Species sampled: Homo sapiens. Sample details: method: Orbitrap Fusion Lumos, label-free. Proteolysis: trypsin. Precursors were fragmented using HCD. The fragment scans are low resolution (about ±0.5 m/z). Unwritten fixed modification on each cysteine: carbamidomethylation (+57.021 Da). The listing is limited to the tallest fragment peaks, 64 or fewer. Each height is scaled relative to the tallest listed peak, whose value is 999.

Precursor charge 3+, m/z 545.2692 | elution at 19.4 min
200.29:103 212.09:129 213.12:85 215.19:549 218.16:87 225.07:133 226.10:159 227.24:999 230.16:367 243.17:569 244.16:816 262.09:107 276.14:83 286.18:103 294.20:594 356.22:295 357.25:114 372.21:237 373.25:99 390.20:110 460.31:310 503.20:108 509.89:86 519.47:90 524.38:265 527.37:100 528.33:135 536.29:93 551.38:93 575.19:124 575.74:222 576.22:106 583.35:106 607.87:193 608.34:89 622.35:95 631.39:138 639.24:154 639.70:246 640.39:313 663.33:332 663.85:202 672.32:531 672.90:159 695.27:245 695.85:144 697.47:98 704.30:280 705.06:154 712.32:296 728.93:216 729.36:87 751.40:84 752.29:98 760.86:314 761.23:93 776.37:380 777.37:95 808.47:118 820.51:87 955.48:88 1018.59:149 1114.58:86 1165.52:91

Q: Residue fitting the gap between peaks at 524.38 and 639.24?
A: The residue matching the gap of 114.86 is aspartate (D), residue mass 115.03.

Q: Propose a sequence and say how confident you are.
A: LLELM(+15.99)NKHDTEM(+15.99)K
Match probability: 0.99

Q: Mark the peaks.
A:
227.24,b2
276.14,y2-H2O
294.20,y2
356.22,b3
509.89,y8 2+
524.38,y4
583.35,y9 2+
639.24,y5
639.70,y10 2+
704.30,y11 2+
760.86,y12 2+
776.37,y6
777.37,y6 13C
1018.59,y8
1165.52,y9

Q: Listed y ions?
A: y2, y4, y5, y6, y8, y9, y10, y11 and y12.

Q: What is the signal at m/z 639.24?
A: m/z 639.24 represents y5, namely the last 5 residues (DTEMK), charge 1+.

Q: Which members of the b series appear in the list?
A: b2 and b3.